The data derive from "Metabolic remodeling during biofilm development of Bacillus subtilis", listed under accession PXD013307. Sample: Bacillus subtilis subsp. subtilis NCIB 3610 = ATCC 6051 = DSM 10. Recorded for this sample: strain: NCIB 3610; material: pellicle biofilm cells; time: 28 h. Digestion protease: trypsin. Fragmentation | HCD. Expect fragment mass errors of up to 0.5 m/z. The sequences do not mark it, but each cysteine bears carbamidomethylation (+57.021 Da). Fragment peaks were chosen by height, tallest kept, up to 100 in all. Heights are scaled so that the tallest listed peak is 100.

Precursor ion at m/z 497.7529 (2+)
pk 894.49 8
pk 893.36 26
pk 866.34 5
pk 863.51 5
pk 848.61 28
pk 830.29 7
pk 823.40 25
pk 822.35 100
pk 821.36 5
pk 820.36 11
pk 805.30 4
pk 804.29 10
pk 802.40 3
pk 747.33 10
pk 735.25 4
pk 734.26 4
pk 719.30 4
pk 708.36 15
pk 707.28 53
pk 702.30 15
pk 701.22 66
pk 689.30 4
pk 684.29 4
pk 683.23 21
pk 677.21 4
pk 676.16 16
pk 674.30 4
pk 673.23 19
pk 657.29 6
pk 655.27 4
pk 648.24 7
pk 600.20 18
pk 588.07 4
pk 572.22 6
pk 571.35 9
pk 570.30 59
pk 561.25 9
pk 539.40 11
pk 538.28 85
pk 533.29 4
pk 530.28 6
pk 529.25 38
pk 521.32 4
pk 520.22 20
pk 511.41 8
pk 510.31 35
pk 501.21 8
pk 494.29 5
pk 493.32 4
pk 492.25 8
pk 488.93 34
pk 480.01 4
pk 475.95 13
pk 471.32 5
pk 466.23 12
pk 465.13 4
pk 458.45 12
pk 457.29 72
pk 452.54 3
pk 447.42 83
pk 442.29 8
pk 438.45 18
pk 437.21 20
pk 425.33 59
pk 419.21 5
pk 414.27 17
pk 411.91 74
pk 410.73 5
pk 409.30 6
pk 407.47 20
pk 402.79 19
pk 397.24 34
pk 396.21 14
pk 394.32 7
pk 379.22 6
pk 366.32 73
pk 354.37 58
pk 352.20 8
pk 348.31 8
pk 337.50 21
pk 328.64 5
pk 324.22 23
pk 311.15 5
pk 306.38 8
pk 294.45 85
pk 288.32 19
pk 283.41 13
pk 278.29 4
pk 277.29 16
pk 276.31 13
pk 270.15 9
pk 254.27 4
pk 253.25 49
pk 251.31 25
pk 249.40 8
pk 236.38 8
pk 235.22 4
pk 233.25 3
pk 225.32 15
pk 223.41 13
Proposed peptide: TADHLYFK
Estimated probability: 99%
Elemental formula: C47H67N11O13; Error: -0.7 ppm; Bond coverage: 6 of 7; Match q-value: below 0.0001; From protein: Alkanesulfonate monooxygenase (ssuD, P40402); Residues: 24-31; Protein's organism: Bacillus subtilis; Observed mass: 993.491 Da; Order not fixed by the main ion series: F7-K8
Explained peaks:
270.15 → b3-H2O
354.37 → y5++
411.91 → y6++
447.42 → y7++
457.29 → y3
458.45 → y3 M+1
488.93 → precursor-H2O++
520.22 → b5-H2O
521.32 → b5-H2O M+1
538.28 → b5
539.40 → b5 M+1
570.30 → y4
571.35 → y4 M+1
683.23 → b6-H2O
684.29 → b6-H2O M+1
701.22 → b6
702.30 → b6 M+1
707.28 → y5
708.36 → y5 M+1
822.35 → y6
823.40 → y6 M+1
830.29 → b7-H2O
893.36 → y7
894.49 → y7 M+1